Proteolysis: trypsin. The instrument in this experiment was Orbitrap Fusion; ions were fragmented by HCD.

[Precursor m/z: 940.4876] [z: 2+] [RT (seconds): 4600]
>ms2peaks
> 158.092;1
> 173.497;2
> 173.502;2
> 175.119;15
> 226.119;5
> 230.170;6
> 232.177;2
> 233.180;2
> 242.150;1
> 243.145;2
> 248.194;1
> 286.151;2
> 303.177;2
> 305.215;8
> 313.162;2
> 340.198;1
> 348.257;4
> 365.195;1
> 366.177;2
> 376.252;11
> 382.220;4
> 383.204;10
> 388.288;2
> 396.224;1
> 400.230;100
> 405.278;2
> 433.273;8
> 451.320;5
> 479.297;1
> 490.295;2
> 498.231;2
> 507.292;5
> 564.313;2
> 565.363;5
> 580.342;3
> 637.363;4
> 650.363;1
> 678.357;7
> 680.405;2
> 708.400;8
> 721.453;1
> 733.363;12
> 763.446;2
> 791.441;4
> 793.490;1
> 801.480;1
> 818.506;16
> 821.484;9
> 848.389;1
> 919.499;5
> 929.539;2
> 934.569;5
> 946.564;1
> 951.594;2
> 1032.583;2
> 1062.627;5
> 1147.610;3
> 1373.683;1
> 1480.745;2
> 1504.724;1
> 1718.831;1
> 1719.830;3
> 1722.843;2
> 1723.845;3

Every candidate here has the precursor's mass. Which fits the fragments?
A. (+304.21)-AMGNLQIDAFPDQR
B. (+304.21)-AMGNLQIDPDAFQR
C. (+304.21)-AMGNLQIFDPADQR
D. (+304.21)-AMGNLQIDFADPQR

(+304.21)-AMGNLQIDFADPQR, labeled D.

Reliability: very high, 99%
Annotated peaks: y1-NH3 at 158.092, y1 at 175.119, int(PQ) at 226.119, int(LQ) at 242.150, y2-NH3 at 286.151, y2 at 303.177, whole tag at 305.215, a1 at 348.257, b1 at 376.252, y3-H2O at 382.220, y3-NH3 at 383.204, y3 at 400.230, a2 at 479.297, y4-NH3 at 498.231, b2 at 507.292, b3 at 564.313, a4 at 650.363, b4 at 678.357, y6 at 733.363, a5 at 763.446, b5 at 791.441, y7 at 848.389, b6 at 919.499, b7 at 1032.583, b8 at 1147.610, y12 at 1373.683, b11 at 1480.745, y13 at 1504.724
Probable second peptide in the scan: (+304.21)-QFGALLQPGVNK(+304.21) (2+), giving y1 at 451.320, y2 at 565.363, b2 at 580.342, b3 at 637.363, b4 at 708.400, y4 at 721.453, y5 at 818.506, b5 at 821.484, b6 at 934.569, y6 at 946.564, b7 at 1062.627